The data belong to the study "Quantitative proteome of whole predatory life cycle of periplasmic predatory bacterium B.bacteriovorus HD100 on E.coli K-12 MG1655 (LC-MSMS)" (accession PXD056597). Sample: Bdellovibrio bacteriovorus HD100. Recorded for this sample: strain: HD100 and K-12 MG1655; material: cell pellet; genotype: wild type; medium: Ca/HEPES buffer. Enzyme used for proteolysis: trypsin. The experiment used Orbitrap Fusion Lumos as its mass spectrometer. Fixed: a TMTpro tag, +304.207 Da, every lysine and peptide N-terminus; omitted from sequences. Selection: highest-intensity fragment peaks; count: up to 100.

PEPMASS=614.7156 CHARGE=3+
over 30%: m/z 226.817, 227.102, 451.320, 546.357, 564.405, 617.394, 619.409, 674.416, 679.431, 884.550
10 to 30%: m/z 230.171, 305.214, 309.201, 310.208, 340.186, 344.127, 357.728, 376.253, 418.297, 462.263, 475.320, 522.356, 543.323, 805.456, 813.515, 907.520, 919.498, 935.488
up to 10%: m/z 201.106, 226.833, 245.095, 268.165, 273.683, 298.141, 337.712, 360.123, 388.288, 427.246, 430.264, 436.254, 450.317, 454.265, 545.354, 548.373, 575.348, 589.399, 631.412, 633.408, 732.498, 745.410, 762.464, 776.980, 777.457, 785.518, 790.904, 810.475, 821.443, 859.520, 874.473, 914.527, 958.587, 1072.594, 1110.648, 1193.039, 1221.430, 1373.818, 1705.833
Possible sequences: {"LQAPVAPELPAK": "99%"}
Formula: C73[13C]14H146N16[15N]4O22; Calculated mass: 1841.1272 Da; Bonds covered: 9 of 11; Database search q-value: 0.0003; Source protein: Aconitate hydratase A (leuC, Q6MJJ3)
Matched peaks: 227.102 is int. PE | 268.165 is int. APV | 298.141 is int. APE | 305.214 is cleaved tag | 310.208 is y3 2+ | 340.186 is int. PEL | 418.297 is b1 | 451.320 is y1 | 522.356 is y2 | 546.357 is b2 | 589.399 is a3 | 617.394 is b3 | 619.409 is y3 | 732.498 is y4 | 785.518 is a5 | 813.515 is b5 | 884.550 is b6 | 958.587 is y6 | 1110.648 is b8 | 1373.818 is b11-H2O
Likely also present: AVAAGM[Oxidation]NPMDLK, 3+, precursor 614.67. Ions: 475.320 is b2 | 564.405 is y2 | 674.416 is b5 | 679.431 is y3 | 810.475 is y4 | 907.520 is y5 | 935.488 is b7